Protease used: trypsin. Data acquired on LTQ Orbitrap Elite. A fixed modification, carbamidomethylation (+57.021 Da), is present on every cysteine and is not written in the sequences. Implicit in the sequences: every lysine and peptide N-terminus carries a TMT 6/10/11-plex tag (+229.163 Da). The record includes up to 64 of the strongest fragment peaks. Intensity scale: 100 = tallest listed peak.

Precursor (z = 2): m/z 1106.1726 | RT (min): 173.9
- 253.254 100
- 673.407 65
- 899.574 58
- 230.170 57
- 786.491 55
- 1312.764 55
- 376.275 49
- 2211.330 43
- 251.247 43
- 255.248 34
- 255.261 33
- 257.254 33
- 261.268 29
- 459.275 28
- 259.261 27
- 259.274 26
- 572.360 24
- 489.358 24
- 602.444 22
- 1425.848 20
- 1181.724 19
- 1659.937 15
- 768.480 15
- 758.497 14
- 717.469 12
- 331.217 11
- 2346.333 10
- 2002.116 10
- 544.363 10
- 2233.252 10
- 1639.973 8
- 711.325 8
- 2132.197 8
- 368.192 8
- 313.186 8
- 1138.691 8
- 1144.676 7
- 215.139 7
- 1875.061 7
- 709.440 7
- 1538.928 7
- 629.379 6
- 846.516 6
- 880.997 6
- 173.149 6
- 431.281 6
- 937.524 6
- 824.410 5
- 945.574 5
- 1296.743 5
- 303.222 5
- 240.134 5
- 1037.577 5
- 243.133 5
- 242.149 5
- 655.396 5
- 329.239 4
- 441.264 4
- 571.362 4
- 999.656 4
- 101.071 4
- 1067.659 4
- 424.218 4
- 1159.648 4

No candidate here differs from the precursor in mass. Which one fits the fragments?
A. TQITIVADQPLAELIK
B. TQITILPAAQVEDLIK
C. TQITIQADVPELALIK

Option B, TQITILPAAQVEDLIK. Matched b and y ions per candidate: 12 for A, 19 for B and 12 for C.

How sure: 99%
Peak assignments: 673.41 = b4, 899.57 = b6, 230.17 = whole tag, 786.49 = b5, 1312.76 = y10, 376.28 = y1, 2211.33 = precursor, 459.28 = b2, 572.36 = b3, 489.36 = y2, 602.44 = y3, 1425.85 = y11, 768.48 = b5-H2O, 758.50 = a5, 717.47 = y4, 331.22 = b1, 544.36 = a3, 1639.97 = y13, 368.19 = internal-PAAQ, 1138.69 = b9, 1144.68 = y8, 215.14 = internal-IT, 1538.93 = y12, 846.52 = y5, 431.28 = a2, 945.57 = y6, 303.22 = a1, 240.13 = internal-PAA, 242.15 = internal-QI, 655.40 = b4-H2O, 441.26 = b2-H2O, 101.07 = immonium Q, 1067.66 = b8